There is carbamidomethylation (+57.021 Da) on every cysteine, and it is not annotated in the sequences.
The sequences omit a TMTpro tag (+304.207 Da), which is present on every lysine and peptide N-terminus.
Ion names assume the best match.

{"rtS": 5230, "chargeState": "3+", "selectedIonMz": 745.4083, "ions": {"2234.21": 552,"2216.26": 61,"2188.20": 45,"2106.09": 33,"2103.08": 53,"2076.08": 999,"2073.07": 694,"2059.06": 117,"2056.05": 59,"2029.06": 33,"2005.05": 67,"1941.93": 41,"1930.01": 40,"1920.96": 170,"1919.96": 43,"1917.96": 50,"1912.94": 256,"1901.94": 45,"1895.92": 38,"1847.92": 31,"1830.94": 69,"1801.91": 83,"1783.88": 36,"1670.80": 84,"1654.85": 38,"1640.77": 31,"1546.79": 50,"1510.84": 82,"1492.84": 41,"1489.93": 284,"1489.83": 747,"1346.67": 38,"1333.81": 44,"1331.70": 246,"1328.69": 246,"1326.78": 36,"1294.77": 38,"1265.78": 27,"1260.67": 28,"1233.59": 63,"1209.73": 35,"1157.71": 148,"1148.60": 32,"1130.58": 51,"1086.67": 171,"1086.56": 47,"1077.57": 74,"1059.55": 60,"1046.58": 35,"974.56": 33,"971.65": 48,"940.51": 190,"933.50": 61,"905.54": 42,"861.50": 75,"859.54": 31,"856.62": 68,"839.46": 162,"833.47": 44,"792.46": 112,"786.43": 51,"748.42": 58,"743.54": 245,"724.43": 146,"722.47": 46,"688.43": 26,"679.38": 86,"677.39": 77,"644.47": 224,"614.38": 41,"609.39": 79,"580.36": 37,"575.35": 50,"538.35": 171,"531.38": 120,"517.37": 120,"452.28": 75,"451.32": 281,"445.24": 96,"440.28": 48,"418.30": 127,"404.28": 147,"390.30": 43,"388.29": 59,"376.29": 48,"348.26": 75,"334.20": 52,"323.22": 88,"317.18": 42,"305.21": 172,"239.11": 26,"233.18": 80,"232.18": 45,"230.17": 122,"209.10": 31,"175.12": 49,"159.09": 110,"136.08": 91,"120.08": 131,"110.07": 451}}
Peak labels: none made
Best candidate: no peptide assigned
Measured neutral mass: 2233.203 Da

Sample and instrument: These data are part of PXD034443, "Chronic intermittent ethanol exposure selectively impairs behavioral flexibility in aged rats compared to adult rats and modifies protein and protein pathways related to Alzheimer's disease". The sample comes from Rattus norvegicus. The protease here was trypsin. Recorded on Q Exactive HF.